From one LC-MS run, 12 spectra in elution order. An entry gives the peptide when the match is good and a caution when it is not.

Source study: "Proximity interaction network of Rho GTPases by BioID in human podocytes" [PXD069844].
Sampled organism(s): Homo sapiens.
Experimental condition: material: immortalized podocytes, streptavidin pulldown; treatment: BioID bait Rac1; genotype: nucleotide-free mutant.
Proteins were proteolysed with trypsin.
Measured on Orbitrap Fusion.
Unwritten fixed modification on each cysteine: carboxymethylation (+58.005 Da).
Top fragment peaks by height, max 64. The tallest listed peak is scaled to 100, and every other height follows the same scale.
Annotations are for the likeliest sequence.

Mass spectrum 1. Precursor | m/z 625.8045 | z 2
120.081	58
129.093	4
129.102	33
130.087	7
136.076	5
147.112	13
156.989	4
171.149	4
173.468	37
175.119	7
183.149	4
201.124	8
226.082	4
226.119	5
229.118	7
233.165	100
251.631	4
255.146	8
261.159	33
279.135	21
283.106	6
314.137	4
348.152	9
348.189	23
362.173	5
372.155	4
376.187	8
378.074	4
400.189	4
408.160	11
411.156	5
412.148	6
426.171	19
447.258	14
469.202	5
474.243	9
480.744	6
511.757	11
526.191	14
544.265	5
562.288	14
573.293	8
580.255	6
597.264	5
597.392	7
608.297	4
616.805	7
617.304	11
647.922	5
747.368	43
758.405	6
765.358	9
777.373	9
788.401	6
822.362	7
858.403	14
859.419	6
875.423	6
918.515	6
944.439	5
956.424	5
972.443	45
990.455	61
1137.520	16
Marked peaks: 147.11: y1, 348.19: y3, 447.26: y4, 562.29: y5, 747.37: y7, 875.42: y8, 1137.52: y10, 261.16: b2, 376.19: b3, 990.46: b9, 129.10: y1-H2O, 130.09: y1-NH3, 544.27: y5-H2O, 858.40: y8-NH3, 972.44: b9-H2O, 233.17: a2, 616.81: precursor-H2O++, 120.08: imm F
Proposed sequence: LFS(fo)QGQDVSNK
Match confidence: 0.90
Lower-ranked matches: nothing close
Elemental formula: C53H83N15O20
Calculated mass: 1249.5939 Da
Precursor mass error: +0.5 ppm
Matched intensity: 59%
Cleavages seen: 9 of 10
From protein: Afadin (AFDN, P55196)
Location: 1797-1807

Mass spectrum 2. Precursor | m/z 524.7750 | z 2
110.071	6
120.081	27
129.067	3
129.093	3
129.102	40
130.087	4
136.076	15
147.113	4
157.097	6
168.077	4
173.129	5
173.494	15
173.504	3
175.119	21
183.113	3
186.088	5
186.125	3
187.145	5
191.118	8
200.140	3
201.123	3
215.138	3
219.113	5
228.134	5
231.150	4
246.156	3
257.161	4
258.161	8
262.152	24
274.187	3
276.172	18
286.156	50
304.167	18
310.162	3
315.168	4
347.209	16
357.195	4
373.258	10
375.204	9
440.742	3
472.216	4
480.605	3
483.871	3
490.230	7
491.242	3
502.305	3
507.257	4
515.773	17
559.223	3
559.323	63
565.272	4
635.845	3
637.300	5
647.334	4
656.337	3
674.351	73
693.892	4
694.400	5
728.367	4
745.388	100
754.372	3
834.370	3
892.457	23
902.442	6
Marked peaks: 175.12: y1, 274.19: y2, 373.26: y3, 502.31: y4, 559.32: y5, 674.35: y6, 745.39: y7, 892.46: y8, 157.10: b1, 304.17: b2, 375.20: b3, 490.23: b4, 257.16: y2-NH3, 656.34: y6-H2O, 728.37: y7-NH3, 286.16: b2-H2O, 357.20: b3-H2O, 472.22: b4-H2O, 129.10: a1, 276.17: a2, 347.21: a3, 515.77: precursor-H2O++, 191.12: int. FA-CO, 219.11: int. FA, 120.08: imm F
Proposed sequence: (fo)-KFADGEVVR
Match confidence: 0.60
Lower-ranked matches: K(fo)FADGEVVR (confidence 0.30)
The doubt is over which residue is modified.
From protein: Delta(14)-sterol reductase LBR (LBR, Q14739)
Location: 5-13

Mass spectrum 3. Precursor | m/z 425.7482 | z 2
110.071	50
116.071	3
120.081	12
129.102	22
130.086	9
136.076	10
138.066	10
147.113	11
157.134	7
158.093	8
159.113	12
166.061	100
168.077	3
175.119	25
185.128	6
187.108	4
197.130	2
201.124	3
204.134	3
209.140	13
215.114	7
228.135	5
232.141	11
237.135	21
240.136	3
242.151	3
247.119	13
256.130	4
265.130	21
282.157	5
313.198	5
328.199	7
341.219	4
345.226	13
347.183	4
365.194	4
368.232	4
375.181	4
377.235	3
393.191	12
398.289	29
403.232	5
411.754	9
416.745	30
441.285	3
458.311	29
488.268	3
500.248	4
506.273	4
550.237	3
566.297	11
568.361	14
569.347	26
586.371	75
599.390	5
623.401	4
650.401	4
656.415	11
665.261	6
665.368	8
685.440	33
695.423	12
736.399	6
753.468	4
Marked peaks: 175.12: y1, 232.14: y2, 345.23: y3, 458.31: y4, 586.37: y5, 685.44: y6, 166.06: b1, 265.13: b2, 393.19: b3, 506.27: b4, 158.09: y1-NH3, 215.11: y2-NH3, 328.20: y3-NH3, 441.29: y4-NH3, 569.35: y5-NH3, 247.12: b2-H2O, 375.18: b3-H2O, 488.27: b4-H2O, 138.07: a1, 237.14: a2, 365.19: a3, 416.75: precursor-H2O++, 228.14: int. VQ, 242.15: int. QL, 341.22: int. VQL, 110.07: imm H
Proposed sequence: (fo)-HVQLLGR
Match confidence: 0.90
Lower-ranked matches: nothing close
Elemental formula: C37H63N13O10
Calculated mass: 849.4821 Da
Precursor mass error: -0.3 ppm
Matched intensity: 65%
Cleavages seen: 6 of 6

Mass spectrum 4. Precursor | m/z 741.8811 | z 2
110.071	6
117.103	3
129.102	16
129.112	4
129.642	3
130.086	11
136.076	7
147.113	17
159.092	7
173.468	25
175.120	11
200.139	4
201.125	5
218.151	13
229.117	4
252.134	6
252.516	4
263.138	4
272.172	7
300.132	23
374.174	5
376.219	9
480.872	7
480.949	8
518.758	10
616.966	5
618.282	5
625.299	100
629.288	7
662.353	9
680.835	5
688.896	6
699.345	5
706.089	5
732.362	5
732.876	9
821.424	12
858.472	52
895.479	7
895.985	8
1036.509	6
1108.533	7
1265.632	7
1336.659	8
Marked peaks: 147.11: y1, 218.15: y2, 376.22: y4, 662.35: y8, 858.47: y10, 300.13: b2, 625.30: b5, 821.42: b7, 1036.51: b10, 518.76: b10++, 1265.63: b13, 1336.66: b14, 129.10: y1-H2O, 130.09: y1-NH3, 200.14: y2-H2O, 201.13: y2-NH3, 732.88: precursor-H2O++, 229.12: int. ID
Proposed sequence: (fo)-RDPIDPVSAGASAAK
Match confidence: 0.80
Lower-ranked matches: something unlisted (confidence 0.20)

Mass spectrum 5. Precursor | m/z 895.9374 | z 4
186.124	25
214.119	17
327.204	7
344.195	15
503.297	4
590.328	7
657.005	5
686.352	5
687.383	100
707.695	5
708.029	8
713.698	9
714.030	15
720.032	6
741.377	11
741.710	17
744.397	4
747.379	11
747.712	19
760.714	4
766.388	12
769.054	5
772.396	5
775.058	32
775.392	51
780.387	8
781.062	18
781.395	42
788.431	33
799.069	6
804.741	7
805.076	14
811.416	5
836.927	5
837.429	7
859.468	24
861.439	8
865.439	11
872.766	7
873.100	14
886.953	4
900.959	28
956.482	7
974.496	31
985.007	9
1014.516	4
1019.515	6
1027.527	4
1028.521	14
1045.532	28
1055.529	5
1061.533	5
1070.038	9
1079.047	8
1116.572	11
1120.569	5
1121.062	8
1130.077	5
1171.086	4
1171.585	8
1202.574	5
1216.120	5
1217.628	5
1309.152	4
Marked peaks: nothing assigned
Proposed sequence: not identified

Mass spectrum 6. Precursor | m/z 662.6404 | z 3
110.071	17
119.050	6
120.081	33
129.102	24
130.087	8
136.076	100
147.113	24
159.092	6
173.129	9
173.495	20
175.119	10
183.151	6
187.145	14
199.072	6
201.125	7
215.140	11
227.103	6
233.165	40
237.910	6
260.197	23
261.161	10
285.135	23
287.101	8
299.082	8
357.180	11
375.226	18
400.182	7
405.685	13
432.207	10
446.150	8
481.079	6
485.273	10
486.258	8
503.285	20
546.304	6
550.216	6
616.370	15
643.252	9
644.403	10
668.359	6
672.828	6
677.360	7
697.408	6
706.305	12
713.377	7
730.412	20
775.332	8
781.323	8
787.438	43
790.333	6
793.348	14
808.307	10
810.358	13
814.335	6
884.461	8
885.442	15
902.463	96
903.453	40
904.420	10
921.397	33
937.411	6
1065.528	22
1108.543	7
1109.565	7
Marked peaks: 147.11: y1, 260.20: y2, 375.23: y3, 503.29: y4, 616.37: y5, 730.41: y6, 787.44: y7, 902.46: y8, 1065.53: y9, 261.16: b2, 706.31: b5, 921.40: b7, 129.10: y1-H2O, 130.09: y1-NH3, 485.27: y4-H2O, 486.26: y4-NH3, 885.44: y8-NH3, 775.33: b6-H2O, 233.17: a2, 285.14: int. FH, 287.10: int. N(deam)GN, 299.08: int. HC, 357.18: int. LQD, 400.18: int. N(deam)GNL, 432.21: int. FFH, 446.15: int. FHC, 110.07: imm H, 120.08: imm F, 136.08: imm Y
Proposed sequence: LFFHCSQYN(deam)GNLQDLK
Match confidence: 0.99
Lower-ranked matches: nothing close
Elemental formula: C89H128N22O28S
Calculated mass: 1984.8989 Da
Precursor mass error: +0.2 ppm
Matched intensity: 67%
Cleavages seen: 11 of 15
From protein: Cold shock domain-containing protein E1 (CSDE1, O75534)
Location: 49-64

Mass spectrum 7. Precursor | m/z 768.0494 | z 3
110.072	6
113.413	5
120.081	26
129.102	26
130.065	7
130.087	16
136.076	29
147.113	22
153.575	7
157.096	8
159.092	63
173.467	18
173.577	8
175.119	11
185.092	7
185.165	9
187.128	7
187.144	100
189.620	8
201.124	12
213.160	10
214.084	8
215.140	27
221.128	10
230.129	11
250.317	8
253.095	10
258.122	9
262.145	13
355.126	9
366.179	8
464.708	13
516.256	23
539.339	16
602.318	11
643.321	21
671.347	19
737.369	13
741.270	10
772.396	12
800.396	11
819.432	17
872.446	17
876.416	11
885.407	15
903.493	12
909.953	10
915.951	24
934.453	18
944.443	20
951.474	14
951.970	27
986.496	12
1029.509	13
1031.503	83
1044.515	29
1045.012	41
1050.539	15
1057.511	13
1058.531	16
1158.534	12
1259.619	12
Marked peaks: 147.11: y1, 262.15: y2, 819.43: y8, 934.45: y9, 1031.50: y10, 516.26: y10++, 1259.62: y12, 872.45: y16++, 915.95: y17++, 951.47: y18++, 1044.52: y19++, 215.14: b2, 129.10: y1-H2O, 130.09: y1-NH3, 187.14: a2, 253.10: int. HD, 366.18: int. HDI, 110.07: imm H, 120.08: imm F, 159.09: imm W, 951.97: y18++ 13C, 1045.01: y19++ 13C
Proposed sequence: TLWASTFVHDIPN(deam)GSSQVVDK
Match confidence: 0.90
Lower-ranked matches: nothing close
Elemental formula: C103H156N26O34
Calculated mass: 2301.1277 Da
Precursor mass error: -0.6 ppm
Matched intensity: 57%
Cleavages seen: 10 of 20
From protein: Isoform 3 of Zinc finger CCCH-type antiviral protein 1 (ZC3HAV1, Q7Z2W4-3)
Location: 497-517

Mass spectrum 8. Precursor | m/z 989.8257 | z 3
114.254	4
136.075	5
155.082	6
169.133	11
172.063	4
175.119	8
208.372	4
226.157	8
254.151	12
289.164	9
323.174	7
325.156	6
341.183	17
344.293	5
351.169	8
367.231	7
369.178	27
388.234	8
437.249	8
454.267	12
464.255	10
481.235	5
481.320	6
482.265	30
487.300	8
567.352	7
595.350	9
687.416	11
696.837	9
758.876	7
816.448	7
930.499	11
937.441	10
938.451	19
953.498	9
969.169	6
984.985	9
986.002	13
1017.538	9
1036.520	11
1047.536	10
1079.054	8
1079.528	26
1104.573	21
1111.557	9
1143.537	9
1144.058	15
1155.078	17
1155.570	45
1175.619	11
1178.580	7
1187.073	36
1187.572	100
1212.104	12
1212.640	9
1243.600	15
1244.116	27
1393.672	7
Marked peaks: 175.12: y1, 289.16: y2, 388.23: y3, 487.30: y4, 687.42: y6, 816.45: y7, 930.50: y8, 1017.54: y9, 1104.57: y10, 1175.62: y11, 984.99: y18++, 1143.54: y21++, 1187.07: y22++, 1243.60: y23++, 482.27: b5, 595.35: b6, 1111.56: y21-CH4SO++, 1155.08: y22-CH4SO++, 464.26: b5-H2O, 454.27: a5, 567.35: a6, 254.15: int. GPV, 369.18: int. DGPV, 1187.57: y22++ 13C
Proposed sequence: IDGPVISESTPIAETIM(ox)ASSNESLVVNR + a sodium ion in place of a proton (+21.982 Da) (site open)
Match confidence: 0.90
Lower-ranked matches: nothing close
From protein: Lamina-associated polypeptide 2, isoforms beta/gamma (TMPO, P42167)
Location: 270-297

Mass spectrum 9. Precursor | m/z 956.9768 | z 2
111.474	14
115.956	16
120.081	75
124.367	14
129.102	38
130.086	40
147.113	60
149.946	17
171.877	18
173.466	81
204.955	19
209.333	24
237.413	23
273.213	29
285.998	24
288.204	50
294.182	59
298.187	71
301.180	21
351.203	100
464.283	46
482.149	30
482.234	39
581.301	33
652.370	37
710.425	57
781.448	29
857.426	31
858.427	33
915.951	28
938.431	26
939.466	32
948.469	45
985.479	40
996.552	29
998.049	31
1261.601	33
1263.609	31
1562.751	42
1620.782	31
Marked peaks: 147.11: y1, 294.18: y2, 351.20: y3, 464.28: y4, 652.37: y6, 298.19: b2, 581.30: b5, 857.43: b7, 985.48: b8, 1261.60: b10, 1562.75: b13, 129.10: y1-H2O, 130.09: y1-NH3, 948.47: precursor-NH3++, 120.08: imm F, 858.43: b7 13C
Proposed sequence: (fo)-IRPGEFEQFESTIGFK
Match confidence: 0.70
Lower-ranked matches: something unlisted (confidence 0.30)

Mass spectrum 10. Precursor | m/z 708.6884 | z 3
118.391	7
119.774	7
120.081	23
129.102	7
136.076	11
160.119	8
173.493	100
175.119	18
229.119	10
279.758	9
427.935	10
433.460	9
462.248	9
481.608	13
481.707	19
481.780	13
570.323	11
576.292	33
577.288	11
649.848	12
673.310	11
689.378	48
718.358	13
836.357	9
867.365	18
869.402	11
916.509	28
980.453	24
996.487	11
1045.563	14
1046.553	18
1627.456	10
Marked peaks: 175.12: y1, 462.25: y3, 576.29: y4, 689.38: y5, 916.51: y7, 1045.56: y8, 867.37: b7, 980.45: b8, 718.36: b12++, 229.12: int. VE, 120.08: imm F
Proposed sequence: IFED(-h2o)HENLVENLLNWTR
Match confidence: 0.45
Lower-ranked matches: IFE(-h2o)DHENLVENLLNWTR (confidence 0.20); IFEDHE(-h2o)NLVENLLNWTR (confidence 0.20)
The doubt is over which residue is modified.
From protein: Ras-associated and pleckstrin homology domains-containing protein 1 (RAPH1, Q70E73)
Location: 326-342

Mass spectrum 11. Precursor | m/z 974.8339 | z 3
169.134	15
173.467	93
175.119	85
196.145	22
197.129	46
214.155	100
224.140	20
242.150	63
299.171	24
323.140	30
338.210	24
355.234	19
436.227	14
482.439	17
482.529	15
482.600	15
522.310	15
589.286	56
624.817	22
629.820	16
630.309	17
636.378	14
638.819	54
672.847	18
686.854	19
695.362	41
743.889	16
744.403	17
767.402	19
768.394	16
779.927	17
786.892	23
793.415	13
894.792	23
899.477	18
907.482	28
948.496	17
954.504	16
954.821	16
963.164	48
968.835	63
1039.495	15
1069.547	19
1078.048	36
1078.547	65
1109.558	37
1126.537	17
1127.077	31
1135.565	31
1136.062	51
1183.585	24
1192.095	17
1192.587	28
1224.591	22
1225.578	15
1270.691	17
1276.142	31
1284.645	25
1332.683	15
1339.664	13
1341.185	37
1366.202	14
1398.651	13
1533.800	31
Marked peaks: 175.12: y1, 1109.56: y9, 1224.59: y10, 1533.80: y13, 767.40: y13++, 1135.57: y21++, 1192.10: y22++, 1284.65: y24++, 1341.19: y25++, 242.15: b2, 355.23: b3, 1126.54: y21-H2O++, 1183.59: y22-NH3++, 1276.14: y24-NH3++, 1332.68: y25-NH3++, 224.14: b2-H2O, 338.21: b3-NH3, 522.31: b5-H2O, 636.38: b6-NH3, 214.16: a2, 968.84: precursor-H2O+++, 299.17: int. LGQ, 1136.06: y21++ 13C, 1192.59: y22++ 13C
Proposed sequence: QILGQLDGGSVAVLPVIDSTNQYLLDR and a calcium ion in place of two protons (+37.947 Da), position not fixed by the fragments
Match confidence: 0.40
Lower-ranked matches: something unlisted (confidence 0.60)

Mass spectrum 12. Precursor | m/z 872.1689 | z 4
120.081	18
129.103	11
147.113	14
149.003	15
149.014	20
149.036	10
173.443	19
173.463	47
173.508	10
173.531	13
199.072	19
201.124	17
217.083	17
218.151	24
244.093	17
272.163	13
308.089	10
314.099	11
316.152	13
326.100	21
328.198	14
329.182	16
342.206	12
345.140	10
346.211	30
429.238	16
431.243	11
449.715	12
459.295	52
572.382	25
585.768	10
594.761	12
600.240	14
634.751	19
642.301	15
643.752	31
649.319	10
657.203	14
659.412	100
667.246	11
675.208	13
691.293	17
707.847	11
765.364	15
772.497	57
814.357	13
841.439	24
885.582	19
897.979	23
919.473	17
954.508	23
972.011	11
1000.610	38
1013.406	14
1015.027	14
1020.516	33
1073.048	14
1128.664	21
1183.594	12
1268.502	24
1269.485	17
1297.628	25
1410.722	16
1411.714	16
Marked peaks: 147.11: y1, 218.15: y2, 346.21: y3, 459.30: y4, 572.38: y5, 659.41: y6, 772.50: y7, 885.58: y8, 1000.61: y9, 1128.66: y10, 667.25: b5, 1013.41: b9, 600.24: b11++, 643.75: b12++, 814.36: b15++, 129.10: y1-H2O, 201.12: y2-NH3, 328.20: y3-H2O, 329.18: y3-NH3, 1268.50: b12-H2O, 1269.49: b12-NH3, 594.76: b12-H3PO4++, 634.75: b12-H2O++, 691.29: b13-H2O++, 707.85: b14-H3PO4++, 765.36: b15-H3PO4++, 199.07: int. SE-H2O, 217.08: int. SE, 244.09: int. DQ, 316.15: int. DSL, 342.21: int. LLD, 345.14: int. TGAD, 429.24: int. DSLL
Proposed sequence: DRLS(ph)DSTTGADSLLDISSEADQQDLLSLLQAK
Match confidence: 0.70
Lower-ranked matches: DRLSDS(ph)TTGADSLLDISSEADQQDLLSLLQAK (confidence 0.15); something unlisted (confidence 0.15)
The doubt is over which residue is modified.
From protein: Ankycorbin (RAI14, Q9P0K7)
Location: 324-355